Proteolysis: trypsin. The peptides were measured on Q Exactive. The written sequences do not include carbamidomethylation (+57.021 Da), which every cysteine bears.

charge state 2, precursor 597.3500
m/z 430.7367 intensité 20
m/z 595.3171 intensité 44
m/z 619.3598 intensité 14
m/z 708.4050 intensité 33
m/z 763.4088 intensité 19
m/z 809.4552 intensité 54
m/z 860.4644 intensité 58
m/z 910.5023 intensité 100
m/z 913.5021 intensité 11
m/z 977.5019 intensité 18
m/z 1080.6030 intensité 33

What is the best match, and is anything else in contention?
{"LGITTLYVSAR": "confident"}

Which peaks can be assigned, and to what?
y8 at 910.5023 | y7 at 809.4552 | y5 at 595.3171 | y6 at 708.4050 | y10 at 1080.6030

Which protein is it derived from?
Nuclear pore complex protein GP210 (GB210, F4KHD8), residues 1115 to 1125 (other genes whose proteins hold it: 3).

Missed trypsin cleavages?
None.

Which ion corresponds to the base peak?
m/z 910.5023 corresponds to y8, i.e. the last 8 residues (TTLYVSAR), charge 1+.